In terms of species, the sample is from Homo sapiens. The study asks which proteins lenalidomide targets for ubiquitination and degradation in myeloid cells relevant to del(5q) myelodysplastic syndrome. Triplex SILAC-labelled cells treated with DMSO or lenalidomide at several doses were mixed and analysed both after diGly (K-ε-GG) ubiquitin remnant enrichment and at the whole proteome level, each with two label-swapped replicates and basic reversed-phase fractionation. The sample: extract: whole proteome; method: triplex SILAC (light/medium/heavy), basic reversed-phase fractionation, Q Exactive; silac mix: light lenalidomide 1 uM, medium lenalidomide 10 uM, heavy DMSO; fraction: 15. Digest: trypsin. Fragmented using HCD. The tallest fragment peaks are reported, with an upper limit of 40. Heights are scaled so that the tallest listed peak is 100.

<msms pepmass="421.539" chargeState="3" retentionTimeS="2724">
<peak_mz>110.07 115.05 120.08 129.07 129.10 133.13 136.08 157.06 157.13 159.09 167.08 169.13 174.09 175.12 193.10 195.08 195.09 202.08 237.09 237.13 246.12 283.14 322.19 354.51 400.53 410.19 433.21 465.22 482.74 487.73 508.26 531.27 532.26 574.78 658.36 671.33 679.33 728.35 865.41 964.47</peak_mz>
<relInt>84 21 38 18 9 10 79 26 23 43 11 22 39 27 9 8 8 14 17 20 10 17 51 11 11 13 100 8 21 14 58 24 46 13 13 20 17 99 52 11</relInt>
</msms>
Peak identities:
y1 175.12
y2 322.19
y3 508.26
y4 671.33
y5 728.35
y6 865.41
y6++ 433.21
y7 964.47
y7++ 482.74
y8++ 531.27
y8+++ 354.51
y9++ 574.78
b2 202.08
y3-NH3++ 246.12
a2 174.09
internal HG 195.09
internal VH 237.13
immonium H 110.07
immonium F 120.08
immonium Y 136.08
immonium W 159.09
What it could be: {"NSPVHGYWFR": "near certain"}
Mods: none; Molecular formula: C60H79N17O14; Calculated mass: 1261.5992 Da; Bonds covered: 9 of 9; Protein match: Myeloid cell surface antigen CD33 (CD33, P20138); Protein positions: 53-62; Order taken from the database: none